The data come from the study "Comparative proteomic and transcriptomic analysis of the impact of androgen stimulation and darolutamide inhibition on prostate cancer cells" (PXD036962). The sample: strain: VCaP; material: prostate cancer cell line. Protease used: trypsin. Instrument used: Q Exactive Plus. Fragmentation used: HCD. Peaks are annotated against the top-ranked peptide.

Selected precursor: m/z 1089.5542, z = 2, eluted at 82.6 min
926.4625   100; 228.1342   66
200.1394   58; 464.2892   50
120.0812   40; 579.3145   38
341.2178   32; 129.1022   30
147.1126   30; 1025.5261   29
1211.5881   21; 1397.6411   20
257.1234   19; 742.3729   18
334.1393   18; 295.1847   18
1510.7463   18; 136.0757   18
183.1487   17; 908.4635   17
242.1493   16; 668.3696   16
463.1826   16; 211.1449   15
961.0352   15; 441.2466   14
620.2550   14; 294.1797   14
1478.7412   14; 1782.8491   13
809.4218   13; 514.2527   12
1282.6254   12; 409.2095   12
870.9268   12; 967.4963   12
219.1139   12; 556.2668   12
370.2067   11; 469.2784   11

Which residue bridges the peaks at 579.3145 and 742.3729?
The separation is 163.0584, consistent with tyrosine (Y) at residue mass 163.0633.

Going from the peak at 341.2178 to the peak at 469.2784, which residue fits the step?
Gap 128.0606: glutamine (Q), residue mass 128.0586.

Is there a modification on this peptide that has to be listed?
Yes, it is modified: deamidation on N16.

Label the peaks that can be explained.
926.4625 → y8
228.1342 → b2
200.1394 → a2
464.2892 → y4
120.0812 → imm(F)
579.3145 → y5
341.2178 → b3
129.1022 → y1-H2O
147.1126 → y1
1025.5261 → y9
1211.5881 → y11
1397.6411 → y13
257.1234 → int(QQ)
742.3729 → y6
334.1393 → int(N[Deamidated]AF)
1510.7463 → y14
136.0757 → imm(Y)
908.4635 → y8-H2O
242.1493 → int(IQ)
668.3696 → b6
463.1826 → int(PSYN[Deamidated])
441.2466 → int(IQQA)
1282.6254 → y12
967.4963 → y18-NH3++
219.1139 → int(AF)
370.2067 → int(IQQ)
469.2784 → b4

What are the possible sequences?
NIIQQAIDAGEVPSYN[Deamidated]AFVK (confidence 98%)

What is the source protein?
DnaJ homolog subfamily C member 9 (DNAJC9, Q8WXX5), residues 161 to 180.